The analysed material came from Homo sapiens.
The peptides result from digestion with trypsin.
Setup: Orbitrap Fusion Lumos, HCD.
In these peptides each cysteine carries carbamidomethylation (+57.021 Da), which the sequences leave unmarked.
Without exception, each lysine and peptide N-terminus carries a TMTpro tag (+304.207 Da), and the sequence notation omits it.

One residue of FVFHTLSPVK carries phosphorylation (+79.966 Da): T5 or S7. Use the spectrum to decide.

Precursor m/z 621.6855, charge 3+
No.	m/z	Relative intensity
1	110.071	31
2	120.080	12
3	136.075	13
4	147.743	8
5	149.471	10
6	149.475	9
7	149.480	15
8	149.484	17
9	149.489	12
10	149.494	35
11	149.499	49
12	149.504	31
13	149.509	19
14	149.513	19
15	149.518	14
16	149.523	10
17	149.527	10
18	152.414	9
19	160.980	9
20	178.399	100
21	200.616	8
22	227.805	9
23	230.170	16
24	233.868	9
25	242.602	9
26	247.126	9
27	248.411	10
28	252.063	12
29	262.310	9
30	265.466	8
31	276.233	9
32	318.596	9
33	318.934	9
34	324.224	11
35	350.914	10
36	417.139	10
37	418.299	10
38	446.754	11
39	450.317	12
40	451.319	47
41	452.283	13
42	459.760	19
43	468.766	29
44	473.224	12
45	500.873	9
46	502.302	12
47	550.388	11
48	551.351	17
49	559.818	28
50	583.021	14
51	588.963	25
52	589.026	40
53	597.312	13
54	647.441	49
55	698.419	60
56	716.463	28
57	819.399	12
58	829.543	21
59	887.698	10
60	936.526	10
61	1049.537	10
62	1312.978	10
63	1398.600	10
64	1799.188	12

S7 carries the modification: FVFHTLS(ph)PVK. Judged by b5++ at 468.766 and b5 at 936.526, the fit is to S7 and not to T5.

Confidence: secure
Fragment matches: 451.319 = y1 | 550.388 = y2 | 647.441 = y3 | 324.224 = y3++ | 452.283 = b1 | 551.351 = b2 | 698.419 = b3 | 936.526 = b5 | 468.766 = b5++ | 716.463 = y4-H3PO4 | 829.543 = y5-H3PO4 | 459.760 = b5-H2O++ | 559.818 = b7-H3PO4++ | 589.026 = precursor-H3PO4+++ | 110.071 = Imm-H | 120.080 = Imm-F